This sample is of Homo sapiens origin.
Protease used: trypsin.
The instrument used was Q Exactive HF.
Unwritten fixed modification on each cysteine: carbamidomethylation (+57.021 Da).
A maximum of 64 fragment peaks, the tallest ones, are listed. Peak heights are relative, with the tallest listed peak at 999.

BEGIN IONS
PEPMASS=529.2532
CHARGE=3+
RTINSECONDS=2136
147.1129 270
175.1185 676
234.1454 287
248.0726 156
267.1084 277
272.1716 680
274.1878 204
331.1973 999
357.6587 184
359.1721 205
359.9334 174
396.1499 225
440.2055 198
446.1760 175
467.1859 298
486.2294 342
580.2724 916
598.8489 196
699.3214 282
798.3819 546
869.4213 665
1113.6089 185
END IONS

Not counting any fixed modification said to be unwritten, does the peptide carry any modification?
No, nothing to report.

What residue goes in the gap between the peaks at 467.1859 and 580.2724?
Between the peaks lies a gap of 113.0865, matching leucine or isoleucine (L/I), for which the residue mass is 113.0841.

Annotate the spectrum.
y1 147.1129, y2 234.1454, b2 267.1084, y3 331.1973, b6++ 359.1721, b3 396.1499, b4 467.1859, b5 580.2724, y6 699.3214, y7 798.3819, y8 869.4213

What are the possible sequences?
{"HEEAIHAVACHPSK": "near certain"}

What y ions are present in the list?
y1, y2, y3, y6, y7 and y8.

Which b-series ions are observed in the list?
b2, b3, b4, b5 and b6.

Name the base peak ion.
The ion y3 accounts for m/z 331.1973: the last 3 residues (PSK), charge 1+.

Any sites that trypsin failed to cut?
None present.